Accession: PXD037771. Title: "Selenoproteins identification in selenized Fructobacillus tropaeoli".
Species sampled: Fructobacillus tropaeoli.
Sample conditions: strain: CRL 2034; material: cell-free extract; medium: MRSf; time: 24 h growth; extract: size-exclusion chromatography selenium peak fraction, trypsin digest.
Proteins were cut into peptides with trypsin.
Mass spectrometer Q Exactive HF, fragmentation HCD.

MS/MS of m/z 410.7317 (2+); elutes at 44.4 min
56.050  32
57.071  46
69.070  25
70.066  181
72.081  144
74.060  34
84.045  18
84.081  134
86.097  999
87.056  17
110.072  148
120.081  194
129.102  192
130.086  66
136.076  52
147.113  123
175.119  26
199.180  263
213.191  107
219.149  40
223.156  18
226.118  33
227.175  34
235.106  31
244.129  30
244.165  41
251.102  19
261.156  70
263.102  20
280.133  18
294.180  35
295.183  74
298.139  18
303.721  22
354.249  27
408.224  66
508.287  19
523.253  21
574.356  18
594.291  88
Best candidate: LIADFNK
Probability: 0.99
Modified residues: none
Elemental formula: C38H61N9O11
Monoisotopic mass: 819.4491 Da
Mass error: -0.3 ppm
Bonds covered: 5 of 6
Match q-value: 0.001
From protein: Glutamine-binding protein/glutamine transport system permease (glnPH2, A0A3F3H406)
Location: 227-233
Residues whose order the peaks leave open: none
Peak identities: 147.113: y1, 261.156: y2, 408.224: y3, 523.253: y4, 594.291: y5, 227.175: b2, 129.102: y1-H2O, 130.086: y1-NH3, 244.129: y2-NH3, 199.180: a2, 235.106: internal DF-CO, 263.102: internal DF, 84.081: K-NH3 immonium, 86.097: L/I immonium, 87.056: N immonium, 120.081: F immonium